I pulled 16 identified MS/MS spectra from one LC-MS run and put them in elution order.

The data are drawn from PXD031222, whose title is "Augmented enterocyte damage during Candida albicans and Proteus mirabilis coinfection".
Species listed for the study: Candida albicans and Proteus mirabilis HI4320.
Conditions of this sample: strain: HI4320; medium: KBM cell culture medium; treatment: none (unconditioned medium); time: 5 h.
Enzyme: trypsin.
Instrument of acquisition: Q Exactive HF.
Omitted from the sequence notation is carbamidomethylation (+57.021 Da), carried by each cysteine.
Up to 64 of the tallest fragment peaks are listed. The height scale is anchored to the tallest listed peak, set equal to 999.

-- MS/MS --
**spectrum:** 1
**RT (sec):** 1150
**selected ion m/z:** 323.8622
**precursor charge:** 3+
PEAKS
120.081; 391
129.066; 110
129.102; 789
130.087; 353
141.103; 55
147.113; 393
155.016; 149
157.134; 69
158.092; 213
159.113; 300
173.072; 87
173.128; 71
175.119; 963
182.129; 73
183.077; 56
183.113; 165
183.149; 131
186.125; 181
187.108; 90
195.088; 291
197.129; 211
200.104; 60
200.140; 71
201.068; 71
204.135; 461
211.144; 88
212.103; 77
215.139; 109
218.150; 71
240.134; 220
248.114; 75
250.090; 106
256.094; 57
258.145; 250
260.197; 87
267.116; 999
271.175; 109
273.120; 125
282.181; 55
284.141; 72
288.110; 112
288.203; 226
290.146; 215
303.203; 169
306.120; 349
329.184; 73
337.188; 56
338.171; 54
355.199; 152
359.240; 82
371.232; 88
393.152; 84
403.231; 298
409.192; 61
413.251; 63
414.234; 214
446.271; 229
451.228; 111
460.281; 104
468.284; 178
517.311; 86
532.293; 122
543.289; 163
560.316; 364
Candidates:
1) KEPLAQVGK	99%
Molecular formula: C43H76N12O13
Mass error: -0.7 ppm
Protein's organism: Proteus mirabilis
Measured neutral mass: 968.565 Da
Peak annotations:
- 147.11: y1 +K
- 204.14: y2 +G
- 303.20: y3 +V
- 258.15: b2 +KE
- 355.20: b3 +P
- 468.28: b4 +L
- 129.10: y1-H2O
- 130.09: y1-NH3
- 186.13: y2-H2O
- 187.11: y2-NH3
- 413.25: y4-H2O
- 414.23: y4-NH3
- 240.13: b2-H2O
- 337.19: b3-H2O
- 338.17: b3-NH3
- 403.23: b8-H2O^2+
- 282.18: internal-PLA

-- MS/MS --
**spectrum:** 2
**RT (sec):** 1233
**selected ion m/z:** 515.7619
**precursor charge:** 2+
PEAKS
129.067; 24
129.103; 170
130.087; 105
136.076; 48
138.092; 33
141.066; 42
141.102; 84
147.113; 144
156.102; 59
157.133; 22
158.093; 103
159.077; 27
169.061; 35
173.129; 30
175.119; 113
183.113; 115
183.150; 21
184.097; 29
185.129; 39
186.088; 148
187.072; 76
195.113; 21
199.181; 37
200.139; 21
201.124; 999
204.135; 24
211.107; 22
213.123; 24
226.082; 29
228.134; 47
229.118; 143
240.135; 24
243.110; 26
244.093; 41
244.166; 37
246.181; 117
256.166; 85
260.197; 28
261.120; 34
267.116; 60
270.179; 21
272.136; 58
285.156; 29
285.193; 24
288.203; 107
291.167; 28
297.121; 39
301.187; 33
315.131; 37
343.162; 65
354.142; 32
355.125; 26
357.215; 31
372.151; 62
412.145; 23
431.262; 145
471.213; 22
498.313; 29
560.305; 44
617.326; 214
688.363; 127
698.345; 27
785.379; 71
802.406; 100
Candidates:
1) DLNAGEGQVK	99%
Molecular formula: C42H71N13O17
Mass error: +0.2 ppm
Protein's organism: Proteus mirabilis
Measured neutral mass: 1029.509 Da
Peak annotations:
- 147.11: y1 +K
- 246.18: y2 +V
- 431.26: y4 +GQ
- 560.31: y5 +E
- 617.33: y6 +G
- 688.36: y7 +A
- 802.41: y8 +N
- 229.12: b2 +DL
- 343.16: b3 +N
- 129.10: y1-H2O
- 130.09: y1-NH3
- 357.22: y3-NH3
- 785.38: y8-NH3
- 211.11: b2-H2O
- 201.12: a2
- 129.07: internal-AG
- 158.09: internal-NA-CO
- 159.08: internal-GE-CO
- 169.06: internal-GE-H2O
- 186.09: internal-NA
- 187.07: internal-GE
- 200.14: internal-LN-CO
- 226.08: internal-GEG-H2O
- 228.13: internal-LN
- 243.11: internal-NAG
- 244.09: internal-GEG
- 285.16: internal-GQV
- 297.12: internal-EGQ-H2O
- 315.13: internal-EGQ
- 372.15: internal-NAGE

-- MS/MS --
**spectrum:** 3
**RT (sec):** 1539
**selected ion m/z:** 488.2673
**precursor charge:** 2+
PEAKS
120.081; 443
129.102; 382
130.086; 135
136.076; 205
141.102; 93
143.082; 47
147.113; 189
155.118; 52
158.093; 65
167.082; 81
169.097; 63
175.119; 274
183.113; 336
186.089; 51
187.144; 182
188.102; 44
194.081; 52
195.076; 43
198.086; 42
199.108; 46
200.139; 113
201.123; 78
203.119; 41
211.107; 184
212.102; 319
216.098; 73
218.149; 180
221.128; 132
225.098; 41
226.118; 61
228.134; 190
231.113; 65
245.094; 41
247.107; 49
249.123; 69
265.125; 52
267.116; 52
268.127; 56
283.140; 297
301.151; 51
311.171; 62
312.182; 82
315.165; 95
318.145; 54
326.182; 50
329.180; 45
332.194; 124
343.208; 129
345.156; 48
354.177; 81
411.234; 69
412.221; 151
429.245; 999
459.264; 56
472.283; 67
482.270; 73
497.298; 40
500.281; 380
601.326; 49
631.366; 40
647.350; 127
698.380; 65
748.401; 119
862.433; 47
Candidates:
1) LNTFAPNAK	99%
Molecular formula: C44H70N12O13
Mass error: +1.6 ppm
Protein's organism: Proteus mirabilis
Measured neutral mass: 974.520 Da
Peak annotations:
- 147.11: y1 +K
- 218.15: y2 +A
- 332.19: y3 +N
- 429.25: y4 +P
- 500.28: y5 +A
- 647.35: y6 +F
- 748.40: y7 +T
- 862.43: y8 +N
- 228.13: b2 +LN
- 329.18: b3 +T
- 129.10: y1-H2O
- 130.09: y1-NH3
- 201.12: y2-NH3
- 315.17: y3-NH3
- 411.23: y4-H2O
- 412.22: y4-NH3
- 211.11: b2-NH3
- 311.17: b3-H2O
- 200.14: a2
- 141.10: internal-AP-CO
- 169.10: internal-AP
- 188.10: internal-NT-CO
- 198.09: internal-NT-H2O
- 212.10: internal-PN
- 216.10: internal-NT
- 221.13: internal-TF-CO
- 231.11: internal-TF-H2O
- 249.12: internal-TF
- 283.14: internal-APN
- 354.18: internal-APNA
- 120.08: immonium F

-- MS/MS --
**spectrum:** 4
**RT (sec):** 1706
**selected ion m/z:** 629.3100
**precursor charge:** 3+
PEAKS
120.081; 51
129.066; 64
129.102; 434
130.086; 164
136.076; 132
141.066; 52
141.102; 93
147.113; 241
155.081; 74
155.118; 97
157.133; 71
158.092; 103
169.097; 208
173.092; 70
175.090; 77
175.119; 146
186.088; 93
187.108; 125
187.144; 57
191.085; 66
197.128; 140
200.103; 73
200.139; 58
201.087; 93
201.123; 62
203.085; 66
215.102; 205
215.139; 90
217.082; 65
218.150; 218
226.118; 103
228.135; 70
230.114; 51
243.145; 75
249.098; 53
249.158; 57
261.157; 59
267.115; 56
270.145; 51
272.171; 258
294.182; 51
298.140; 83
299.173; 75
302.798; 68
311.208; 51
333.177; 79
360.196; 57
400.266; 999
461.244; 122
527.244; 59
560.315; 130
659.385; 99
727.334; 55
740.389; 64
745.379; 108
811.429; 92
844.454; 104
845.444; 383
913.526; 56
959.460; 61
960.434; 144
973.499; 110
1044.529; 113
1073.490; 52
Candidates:
1) VDTPAETQAEVETDPRK	90%
Molecular formula: C78H128N22O32
Mass error: +0.9 ppm
Protein's organism: Proteus mirabilis
Measured neutral mass: 1884.908 Da
Peak annotations:
- 147.11: y1 +K
- 400.27: y3 +PR
- 745.38: y6 +ETD
- 844.45: y7 +V
- 973.50: y8 +E
- 1044.53: y9 +A
- 215.10: b2 +VD
- 129.10: y1-H2O
- 130.09: y1-NH3
- 298.14: b3-H2O
- 187.11: a2
- 270.15: internal-TPA
- 527.24: internal-PAETQ
Likely interfering peptide: LTAQGEVVTAGGR, 2+, precursor 629.84. Ions: y1 175.12, b2 215.14, y4 360.20, y5 461.24, y6 560.32, y7 659.39, y9 845.44

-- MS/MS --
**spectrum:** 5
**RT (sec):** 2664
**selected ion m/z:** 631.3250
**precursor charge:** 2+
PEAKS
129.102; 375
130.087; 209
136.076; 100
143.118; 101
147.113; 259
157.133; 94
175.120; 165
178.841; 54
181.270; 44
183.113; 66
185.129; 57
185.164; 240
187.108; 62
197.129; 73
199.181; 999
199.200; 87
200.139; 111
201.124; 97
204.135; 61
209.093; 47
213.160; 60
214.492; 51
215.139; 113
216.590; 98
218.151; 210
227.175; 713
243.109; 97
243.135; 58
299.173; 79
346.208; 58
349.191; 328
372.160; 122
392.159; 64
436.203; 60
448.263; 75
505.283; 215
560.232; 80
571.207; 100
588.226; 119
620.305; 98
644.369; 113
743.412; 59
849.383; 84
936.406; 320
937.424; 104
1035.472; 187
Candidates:
1) ILVSNDDGVMAK	99%
Molecular formula: C53H92N14O19S
Mass error: -2.3 ppm
Protein's organism: Proteus mirabilis
Measured neutral mass: 1260.635 Da
Peak annotations:
- 147.11: y1 +K
- 218.15: y2 +A
- 349.19: y3 +M
- 448.26: y4 +V
- 505.28: y5 +G
- 620.31: y6 +D
- 849.38: y8 +ND
- 936.41: y9 +S
- 1035.47: y10 +V
- 227.18: b2 +IL
- 129.10: y1-H2O
- 130.09: y1-NH3
- 200.14: y2-H2O
- 201.12: y2-NH3
- 199.18: a2
- 185.16: internal-LV-CO
- 187.11: internal-VS
- 213.16: internal-LV

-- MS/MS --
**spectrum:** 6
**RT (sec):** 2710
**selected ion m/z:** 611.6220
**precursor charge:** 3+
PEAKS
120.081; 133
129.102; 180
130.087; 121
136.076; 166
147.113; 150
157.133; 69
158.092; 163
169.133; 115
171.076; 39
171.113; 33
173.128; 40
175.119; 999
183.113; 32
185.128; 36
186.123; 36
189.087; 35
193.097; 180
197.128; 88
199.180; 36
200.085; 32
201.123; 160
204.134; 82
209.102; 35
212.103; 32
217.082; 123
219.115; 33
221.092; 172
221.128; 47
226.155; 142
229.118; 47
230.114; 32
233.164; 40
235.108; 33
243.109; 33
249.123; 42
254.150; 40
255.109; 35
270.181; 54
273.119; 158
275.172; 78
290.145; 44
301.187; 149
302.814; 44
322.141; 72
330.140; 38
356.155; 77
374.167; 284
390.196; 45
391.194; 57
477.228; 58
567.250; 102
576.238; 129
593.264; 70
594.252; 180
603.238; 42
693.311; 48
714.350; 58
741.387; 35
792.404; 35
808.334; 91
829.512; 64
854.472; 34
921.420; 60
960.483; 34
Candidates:
1) SSNQGEPVILDSESDAGK	90%
Molecular formula: C74H121N21O33
Mass error: +0.3 ppm
Protein's organism: Proteus mirabilis
Measured neutral mass: 1831.844 Da
Peak annotations:
- 147.11: y1 +K
- 204.13: y2 +G
- 275.17: y3 +A
- 390.20: y4 +D
- 477.23: y5 +S
- 693.31: y7 +SE
- 808.33: y8 +D
- 921.42: y9 +L
- 603.24: b6
- 129.10: y1-H2O
- 130.09: y1-NH3
- 186.12: y2-H2O
- 230.11: y5-H2O^2+

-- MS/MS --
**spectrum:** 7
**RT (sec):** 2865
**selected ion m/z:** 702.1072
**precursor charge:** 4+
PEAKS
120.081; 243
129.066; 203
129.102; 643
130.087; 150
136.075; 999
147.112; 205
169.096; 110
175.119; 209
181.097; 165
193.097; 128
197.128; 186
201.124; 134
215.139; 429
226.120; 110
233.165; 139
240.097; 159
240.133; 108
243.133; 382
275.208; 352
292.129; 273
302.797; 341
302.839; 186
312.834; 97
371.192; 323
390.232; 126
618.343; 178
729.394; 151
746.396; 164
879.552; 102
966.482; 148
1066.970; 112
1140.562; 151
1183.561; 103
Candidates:
1) IEQLYQKPHDGVTGVSSGYQDLDKK	90%
Molecular formula: C123H193N33O42
Mass error: +0.6 ppm
Protein's organism: Proteus mirabilis
Measured neutral mass: 2804.400 Da
Peak annotations:
- 147.11: y1 +K
- 275.21: y2 +K
- 390.23: y3 +D
- 618.34: y5 +DL
- 746.40: y6 +Q
- 966.48: y8 +GY
- 1140.56: y10 +SS
- 243.13: b2 +IE
- 371.19: b3 +Q
- 129.10: y1-H2O
- 130.09: y1-NH3
- 215.14: a2
- 201.12: internal-VT
- 292.13: internal-YQ
- 136.08: immonium Y

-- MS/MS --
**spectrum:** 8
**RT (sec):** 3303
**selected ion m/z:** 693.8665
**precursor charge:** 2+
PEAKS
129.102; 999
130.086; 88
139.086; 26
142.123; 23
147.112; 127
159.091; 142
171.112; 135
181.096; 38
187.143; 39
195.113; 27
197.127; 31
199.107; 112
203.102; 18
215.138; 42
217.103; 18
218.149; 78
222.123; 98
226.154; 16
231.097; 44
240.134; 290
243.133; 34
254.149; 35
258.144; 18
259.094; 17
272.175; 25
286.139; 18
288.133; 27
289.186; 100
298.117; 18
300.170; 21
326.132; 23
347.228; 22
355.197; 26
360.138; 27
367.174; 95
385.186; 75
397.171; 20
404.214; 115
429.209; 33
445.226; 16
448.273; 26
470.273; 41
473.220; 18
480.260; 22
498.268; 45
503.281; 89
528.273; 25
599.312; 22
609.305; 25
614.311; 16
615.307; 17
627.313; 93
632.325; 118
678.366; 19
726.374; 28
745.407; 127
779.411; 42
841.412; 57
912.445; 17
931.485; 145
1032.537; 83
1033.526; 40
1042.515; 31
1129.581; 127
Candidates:
1) EKPTWLEVDAAK	99%
Molecular formula: C63H99N15O20
Mass error: -0.5 ppm
Protein's organism: Proteus mirabilis
Measured neutral mass: 1385.718 Da
Peak annotations:
- 147.11: y1 +K
- 218.15: y2 +A
- 289.19: y3 +A
- 404.21: y4 +D
- 503.28: y5 +V
- 632.33: y6 +E
- 745.41: y7 +L
- 931.49: y8 +W
- 1032.54: y9 +T
- 1129.58: y10 +P
- 258.14: b2 +EK
- 355.20: b3 +P
- 129.10: y1-H2O
- 130.09: y1-NH3
- 614.31: y6-H2O
- 240.13: b2-H2O
- 286.14: internal-VDA
- 367.17: internal-PTW-H2O
- 385.19: internal-PTW
- 429.21: internal-WLE
- 498.27: internal-PTWL
- 627.31: internal-PTWLE
- 159.09: immonium W

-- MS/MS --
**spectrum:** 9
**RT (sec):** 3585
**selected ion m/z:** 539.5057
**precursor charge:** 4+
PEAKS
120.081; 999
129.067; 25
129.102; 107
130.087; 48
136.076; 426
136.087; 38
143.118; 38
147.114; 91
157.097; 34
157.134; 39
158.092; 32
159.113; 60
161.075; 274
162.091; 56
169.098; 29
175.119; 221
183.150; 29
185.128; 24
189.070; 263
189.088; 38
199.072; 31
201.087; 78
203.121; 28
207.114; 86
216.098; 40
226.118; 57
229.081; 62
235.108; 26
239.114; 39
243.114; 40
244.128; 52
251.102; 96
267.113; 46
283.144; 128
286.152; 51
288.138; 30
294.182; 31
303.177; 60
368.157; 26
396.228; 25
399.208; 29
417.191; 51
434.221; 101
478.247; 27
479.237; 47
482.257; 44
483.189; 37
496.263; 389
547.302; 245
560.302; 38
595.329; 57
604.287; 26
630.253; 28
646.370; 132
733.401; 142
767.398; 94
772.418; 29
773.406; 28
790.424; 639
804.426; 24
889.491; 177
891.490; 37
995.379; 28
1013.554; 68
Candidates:
1) FSDYFDTHEPIAHVPSHR	90%
Molecular formula: C98H135N27O29
Mass error: +0.8 ppm
Protein's organism: Proteus mirabilis
Measured neutral mass: 2153.994 Da
Peak annotations:
- 175.12: y1 +R
- 399.21: y3 +SH
- 496.26: y4 +P
- 595.33: y5 +V
- 1013.55: y9
- 235.11: b2 +FS
- 158.09: y1-NH3
- 478.25: y4-H2O
- 479.24: y4-NH3
- 995.38: b8-H2O
- 207.11: a2
- 368.16: internal-THE
- 120.08: immonium F
- 136.08: immonium Y
Likely interfering peptide: GMVGSVLMQR, 2+, precursor 539.28. Ions: b2 189.07, b3 288.14, y2 303.18, y4 547.30, y5 646.37, y6 733.40, y7 790.42, y8 889.49

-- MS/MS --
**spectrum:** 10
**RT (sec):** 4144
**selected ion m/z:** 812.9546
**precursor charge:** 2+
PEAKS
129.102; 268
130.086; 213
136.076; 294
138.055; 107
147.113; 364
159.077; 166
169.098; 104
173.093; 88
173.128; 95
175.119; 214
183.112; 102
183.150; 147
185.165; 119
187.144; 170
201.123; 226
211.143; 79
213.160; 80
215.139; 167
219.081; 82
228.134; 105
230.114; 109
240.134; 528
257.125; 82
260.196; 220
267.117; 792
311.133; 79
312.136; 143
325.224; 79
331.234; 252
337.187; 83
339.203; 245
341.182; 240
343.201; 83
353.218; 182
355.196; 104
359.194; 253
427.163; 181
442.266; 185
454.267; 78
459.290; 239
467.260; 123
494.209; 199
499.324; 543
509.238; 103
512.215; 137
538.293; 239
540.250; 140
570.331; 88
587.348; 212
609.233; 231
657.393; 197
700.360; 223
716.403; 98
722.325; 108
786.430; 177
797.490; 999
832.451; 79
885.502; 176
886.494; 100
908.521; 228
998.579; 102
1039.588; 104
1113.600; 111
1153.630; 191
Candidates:
1) GTVTLNNQPIQQALK	99%
Molecular formula: C70H121N21O23
Mass error: +0.1 ppm
Protein's organism: Proteus mirabilis
Measured neutral mass: 1623.895 Da
Peak annotations:
- 147.11: y1 +K
- 260.20: y2 +L
- 331.23: y3 +A
- 459.29: y4 +Q
- 587.35: y5 +Q
- 797.49: y7 +PI
- 1039.59: y9 +NQ
- 1153.63: y10 +N
- 159.08: b2 +GT
- 359.19: b4 +VT
- 700.36: b7 +LNN
- 129.10: y1-H2O
- 130.09: y1-NH3
- 442.27: y4-NH3
- 570.33: y5-NH3
- 908.52: y8-NH3
- 240.13: b3-H2O
- 341.18: b4-H2O
- 454.27: b5-H2O
- 339.20: internal-QPI
- 467.26: internal-QPIQ
- 538.29: internal-PIQQA

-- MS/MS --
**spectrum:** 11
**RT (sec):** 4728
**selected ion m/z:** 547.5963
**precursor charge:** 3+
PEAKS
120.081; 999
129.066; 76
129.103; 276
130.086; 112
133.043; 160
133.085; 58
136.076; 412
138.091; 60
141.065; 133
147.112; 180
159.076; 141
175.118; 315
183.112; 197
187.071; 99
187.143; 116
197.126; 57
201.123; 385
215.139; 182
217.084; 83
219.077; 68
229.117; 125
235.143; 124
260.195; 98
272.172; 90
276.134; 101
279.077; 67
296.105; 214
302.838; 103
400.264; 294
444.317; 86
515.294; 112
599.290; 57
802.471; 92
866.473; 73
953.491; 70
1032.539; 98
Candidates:
1) GECYVEQFLDKPR	99%
Molecular formula: C72H109N19O23S
Mass error: +0.4 ppm
Protein's organism: Proteus mirabilis
Measured neutral mass: 1639.767 Da
Peak annotations:
- 175.12: y1 +R
- 272.17: y2 +P
- 400.26: y3 +K
- 515.29: y4 +D
- 1032.54: y8
- 187.07: b2 +GE
- 159.08: a2
- 201.12: internal-VE-CO
- 229.12: internal-VE
- 276.13: internal-QF
- 120.08: immonium F
- 133.04: immonium C(cam)
- 136.08: immonium Y

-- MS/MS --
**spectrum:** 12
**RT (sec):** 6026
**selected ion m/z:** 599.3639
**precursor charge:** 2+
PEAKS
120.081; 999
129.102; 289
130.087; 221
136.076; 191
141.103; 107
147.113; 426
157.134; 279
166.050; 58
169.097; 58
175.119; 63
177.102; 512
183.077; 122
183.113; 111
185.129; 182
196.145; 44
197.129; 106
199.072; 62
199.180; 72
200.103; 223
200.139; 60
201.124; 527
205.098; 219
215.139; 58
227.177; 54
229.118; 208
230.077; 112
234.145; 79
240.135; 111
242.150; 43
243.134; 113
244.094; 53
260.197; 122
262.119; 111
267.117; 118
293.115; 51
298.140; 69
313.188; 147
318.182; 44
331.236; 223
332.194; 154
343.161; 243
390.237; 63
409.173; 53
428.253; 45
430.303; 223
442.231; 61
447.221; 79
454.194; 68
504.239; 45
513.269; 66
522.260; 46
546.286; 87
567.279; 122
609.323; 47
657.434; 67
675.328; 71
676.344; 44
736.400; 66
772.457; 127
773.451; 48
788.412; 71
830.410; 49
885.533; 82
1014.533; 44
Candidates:
1) LAQLDNIVAIK	99%
Molecular formula: C54H96N14O16
Mass error: +0.3 ppm
Protein's organism: Proteus mirabilis
Measured neutral mass: 1196.713 Da
Peak annotations:
- 147.11: y1 +K
- 260.20: y2 +I
- 331.24: y3 +A
- 430.30: y4 +V
- 657.43: y6 +NI
- 772.46: y7 +D
- 185.13: b2 +LA
- 313.19: b3 +Q
- 129.10: y1-H2O
- 130.09: y1-NH3
- 157.13: a2
- 343.16: internal-LDN
- 442.23: internal-DNIV
Likely interfering peptide: GFGFLEVDGQK, 2+, precursor 598.80. Ions: b2 205.10, b3 262.12, y3 332.19, y4 447.22, y5 546.29, y6 675.33, y7 788.41

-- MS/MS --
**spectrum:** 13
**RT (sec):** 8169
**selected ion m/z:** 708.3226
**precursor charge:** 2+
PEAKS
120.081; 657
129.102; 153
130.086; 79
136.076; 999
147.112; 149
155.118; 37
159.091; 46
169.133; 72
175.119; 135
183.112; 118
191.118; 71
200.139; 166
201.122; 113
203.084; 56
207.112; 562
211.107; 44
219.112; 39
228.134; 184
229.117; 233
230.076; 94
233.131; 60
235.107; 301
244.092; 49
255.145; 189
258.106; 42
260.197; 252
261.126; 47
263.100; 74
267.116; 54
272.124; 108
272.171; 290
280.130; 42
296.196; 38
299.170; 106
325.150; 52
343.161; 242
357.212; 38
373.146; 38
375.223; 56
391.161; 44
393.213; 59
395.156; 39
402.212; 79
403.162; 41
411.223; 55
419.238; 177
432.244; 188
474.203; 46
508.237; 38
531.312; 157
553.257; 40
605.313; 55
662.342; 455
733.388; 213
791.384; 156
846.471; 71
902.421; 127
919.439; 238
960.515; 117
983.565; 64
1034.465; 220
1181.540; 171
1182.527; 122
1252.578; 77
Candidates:
1) YAFDQEGWFPR	99%
Molecular formula: C68H86N16O18
Mass error: +0.0 ppm
Protein's organism: Proteus mirabilis
Measured neutral mass: 1414.631 Da
Peak annotations:
- 175.12: y1 +R
- 272.17: y2 +P
- 419.24: y3 +F
- 605.31: y4 +W
- 662.34: y5 +G
- 791.38: y6 +E
- 919.44: y7 +Q
- 1034.47: y8 +D
- 1181.54: y9 +F
- 1252.58: y10 +A
- 235.11: b2 +YA
- 255.15: y2-NH3
- 402.21: y3-NH3
- 902.42: y7-NH3
- 207.11: a2
- 191.12: internal-AF-CO
- 219.11: internal-AF
- 244.09: internal-DQ
- 258.11: internal-QE
- 263.10: internal-FD
- 391.16: internal-FDQ
- 120.08: immonium F
- 136.08: immonium Y
- 159.09: immonium W
Likely interfering peptide: LDNLNIAMVGDLK, 2+, precursor 708.38. Ions: y1 147.11, b2 229.12, y2 260.20, b3 343.16, y3 375.22, y4 432.24, y5 531.31, y7 733.39, y8 846.47, y9 960.52

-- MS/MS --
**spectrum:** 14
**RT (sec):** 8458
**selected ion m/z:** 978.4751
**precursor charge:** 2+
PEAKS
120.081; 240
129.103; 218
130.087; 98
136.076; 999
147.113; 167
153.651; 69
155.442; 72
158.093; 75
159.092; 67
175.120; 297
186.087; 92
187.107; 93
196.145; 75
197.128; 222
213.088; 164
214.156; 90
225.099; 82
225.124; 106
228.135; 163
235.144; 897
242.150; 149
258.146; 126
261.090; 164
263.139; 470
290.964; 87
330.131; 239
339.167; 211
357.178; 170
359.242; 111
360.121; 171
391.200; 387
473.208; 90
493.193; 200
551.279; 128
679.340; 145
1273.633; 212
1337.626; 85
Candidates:
1) YVQIDPDM(ox)LSVQFEQK	90%
Molecular formula: C87H134N20O29S
Mass error: +0.5 ppm
Protein's organism: Proteus mirabilis
Measured neutral mass: 1954.936 Da
Peak annotations:
- 147.11: y1 +K
- 551.28: y4 +FEQ
- 679.34: y5 +Q
- 1337.63: y11
- 263.14: b2 +YV
- 391.20: b3 +Q
- 129.10: y1-H2O
- 130.09: y1-NH3
- 258.15: y2-NH3
- 1273.63: y11-CH4SO
- 235.14: a2
- 187.11: internal-SV
- 213.09: internal-DP
- 214.16: internal-QI-CO
- 228.14: internal-VQ
- 242.15: internal-QI
- 357.18: internal-QID
- 360.12: internal-PDM(ox)
- 473.21: internal-PDM(ox)L
- 120.08: immonium F
- 136.08: immonium Y

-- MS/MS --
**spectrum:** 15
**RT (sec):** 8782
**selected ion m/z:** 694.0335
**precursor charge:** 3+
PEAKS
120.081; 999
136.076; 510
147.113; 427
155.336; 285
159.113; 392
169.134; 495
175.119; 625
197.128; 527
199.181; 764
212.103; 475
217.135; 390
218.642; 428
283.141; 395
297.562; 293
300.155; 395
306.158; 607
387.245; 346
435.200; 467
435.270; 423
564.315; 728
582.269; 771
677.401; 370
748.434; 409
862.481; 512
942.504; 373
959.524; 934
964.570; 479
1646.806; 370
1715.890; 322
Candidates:
1) LLPAHEFPTDPNAIELFR	90%
Molecular formula: C97H146N24O27
Mass error: -0.1 ppm
Protein's organism: Proteus mirabilis
Measured neutral mass: 2079.079 Da
Peak annotations:
- 175.12: y1 +R
- 435.27: y3 +LF
- 564.32: y4 +E
- 677.40: y5 +I
- 748.43: y6 +A
- 862.48: y7 +N
- 959.52: y8 +P
- 942.50: y8-NH3
- 199.18: a2
- 212.10: internal-PN
- 283.14: internal-PNA
- 306.16: internal-PAH
- 435.20: internal-PAHE
- 582.27: internal-PAHEF
- 120.08: immonium F

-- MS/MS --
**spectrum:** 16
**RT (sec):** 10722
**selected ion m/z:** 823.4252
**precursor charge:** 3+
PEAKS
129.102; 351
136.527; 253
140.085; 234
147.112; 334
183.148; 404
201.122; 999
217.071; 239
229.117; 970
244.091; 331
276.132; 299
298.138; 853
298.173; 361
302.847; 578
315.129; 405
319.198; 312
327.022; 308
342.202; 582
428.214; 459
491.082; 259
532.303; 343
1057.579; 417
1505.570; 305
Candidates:
1) DLLAWLDNNLDQPLSLDNVATK	90%
Molecular formula: C109H174N28O37
Mass error: -2.3 ppm
Protein's organism: Proteus mirabilis
Measured neutral mass: 2467.254 Da
Peak annotations:
- 147.11: y1 +K
- 319.20: y3 +AT
- 532.30: y5 +NV
- 1057.58: y10
- 229.12: b2 +DL
- 342.20: b3 +L
- 129.10: y1-H2O
- 201.12: a2
- 244.09: internal-DQ
- 298.17: internal-PLS